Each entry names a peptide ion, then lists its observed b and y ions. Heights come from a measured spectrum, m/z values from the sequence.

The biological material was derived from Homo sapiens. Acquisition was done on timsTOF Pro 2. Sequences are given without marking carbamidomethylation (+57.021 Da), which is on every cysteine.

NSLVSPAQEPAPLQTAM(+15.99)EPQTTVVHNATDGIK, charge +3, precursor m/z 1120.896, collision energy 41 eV
mz 315.166 | relInt 53 | ion b3
mz 414.235 | relInt 60 | ion b4
mz 501.267 | relInt 58 | ion b5
mz 718.373 | relInt 100 | ion y7
mz 740.891 | relInt 74 | ion y14++
mz 855.432 | relInt 14 | ion y8
mz 878.930 | relInt 48 | ion y16++
mz 926.458 | relInt 34 | ion b9
mz 1134.070 | relInt 59 | ion y21++
mz 1255.664 | relInt 42 | ion y12
mz 1474.227 | relInt 48 | ion y28++

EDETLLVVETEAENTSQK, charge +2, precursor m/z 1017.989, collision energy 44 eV
mz 362.203 | relInt 46 | ion y3
mz 463.251 | relInt 30 | ion y4
mz 475.167 | relInt 15 | ion b4
mz 577.294 | relInt 41 | ion y5
mz 588.251 | relInt 56 | ion b5
mz 701.335 | relInt 32 | ion b6
mz 706.337 | relInt 100 | ion y6
mz 777.374 | relInt 21 | ion y7
mz 800.404 | relInt 40 | ion b7
mz 899.472 | relInt 33 | ion b8
mz 906.416 | relInt 13 | ion y8
mz 1007.464 | relInt 39 | ion y9
mz 1136.507 | relInt 38 | ion y10
mz 1235.575 | relInt 30 | ion y11
mz 1334.643 | relInt 37 | ion y12

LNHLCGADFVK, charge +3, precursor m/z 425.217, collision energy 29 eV
mz 246.181 | relInt 100 | ion y2
mz 348.168 | relInt 38 | ion b6++
mz 365.193 | relInt 37 | ion b3
mz 393.250 | relInt 44 | ion y3
mz 478.277 | relInt 46 | ion b4
mz 508.277 | relInt 48 | ion y4
mz 523.758 | relInt 18 | ion y9++
mz 564.269 | relInt 37 | ion b10++
mz 579.314 | relInt 51 | ion y5
mz 636.335 | relInt 34 | ion y6
mz 695.329 | relInt 36 | ion b6
mz 766.366 | relInt 47 | ion b7
mz 796.366 | relInt 24 | ion y7
mz 881.393 | relInt 20 | ion b8
mz 909.450 | relInt 36 | ion y8

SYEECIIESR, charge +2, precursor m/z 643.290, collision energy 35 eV
mz 251.103 | relInt 55 | ion b2
mz 380.145 | relInt 47 | ion b3
mz 391.194 | relInt 50 | ion y3
mz 504.278 | relInt 100 | ion y4
mz 509.188 | relInt 47 | ion b4
mz 617.362 | relInt 27 | ion y5
mz 777.392 | relInt 42 | ion y6
mz 906.435 | relInt 83 | ion y7
mz 1035.478 | relInt 44 | ion y8

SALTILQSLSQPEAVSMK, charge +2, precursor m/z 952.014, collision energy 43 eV
mz 365.185 | relInt 94 | ion y3
mz 464.254 | relInt 74 | ion y4
mz 486.292 | relInt 100 | ion b5
mz 535.291 | relInt 8 | ion y5
mz 727.435 | relInt 55 | ion b7
mz 761.386 | relInt 68 | ion y7
mz 814.467 | relInt 92 | ion b8
mz 976.477 | relInt 47 | ion y9
mz 1014.583 | relInt 52 | ion b10
mz 1176.593 | relInt 42 | ion y11
mz 1304.651 | relInt 95 | ion y12

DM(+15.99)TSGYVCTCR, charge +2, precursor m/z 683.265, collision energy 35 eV
mz 263.070 | relInt 35 | ion b2
mz 364.117 | relInt 46 | ion b3
mz 436.197 | relInt 56 | ion y3
mz 508.171 | relInt 12 | ion b5
mz 596.228 | relInt 100 | ion y4
mz 671.234 | relInt 31 | ion b6
mz 695.296 | relInt 32 | ion y5
mz 770.303 | relInt 19 | ion b7
mz 858.360 | relInt 46 | ion y6
mz 915.381 | relInt 67 | ion y7
mz 930.333 | relInt 29 | ion b8
mz 1002.413 | relInt 26 | ion y8
mz 1103.461 | relInt 23 | ion y9

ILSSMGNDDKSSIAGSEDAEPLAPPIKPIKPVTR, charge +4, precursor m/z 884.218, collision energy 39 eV
mz 314.207 | relInt 31 | ion b3
mz 532.280 | relInt 19 | ion b5
mz 623.406 | relInt 39 | ion y11++
mz 658.924 | relInt 24 | ion y12++
mz 703.344 | relInt 29 | ion b7
mz 763.993 | relInt 100 | ion y14++
mz 810.520 | relInt 15 | ion y7
mz 818.371 | relInt 28 | ion b8
mz 864.033 | relInt 36 | ion y16++
mz 904.404 | relInt 34 | ion b18++
mz 986.067 | relInt 20 | ion y18++
mz 1004.444 | relInt 42 | ion b20++
mz 1058.094 | relInt 31 | ion y20++
mz 1061.493 | relInt 22 | ion b10
mz 1093.613 | relInt 36 | ion y21++
mz 1235.557 | relInt 31 | ion b12

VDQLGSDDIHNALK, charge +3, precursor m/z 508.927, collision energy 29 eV
mz 343.161 | relInt 16 | ion b3
mz 348.214 | relInt 77 | ion y6++
mz 445.277 | relInt 68 | ion y4
mz 506.757 | relInt 100 | ion y9++
mz 535.267 | relInt 76 | ion y10++
mz 582.336 | relInt 70 | ion y5
mz 591.809 | relInt 42 | ion y11++
mz 695.420 | relInt 50 | ion y6
mz 713.352 | relInt 66 | ion y13++
mz 810.447 | relInt 42 | ion y7
mz 925.474 | relInt 37 | ion y8
mz 1069.527 | relInt 44 | ion y10
mz 1182.611 | relInt 49 | ion y11

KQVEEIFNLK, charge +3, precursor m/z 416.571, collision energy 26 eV
mz 260.197 | relInt 36 | ion y2
mz 356.229 | relInt 53 | ion b3
mz 374.240 | relInt 50 | ion y3
mz 485.272 | relInt 100 | ion b4
mz 521.308 | relInt 74 | ion y4
mz 614.314 | relInt 29 | ion b5
mz 634.392 | relInt 40 | ion y5
mz 727.398 | relInt 30 | ion b6
mz 763.435 | relInt 48 | ion y6
mz 874.467 | relInt 29 | ion b7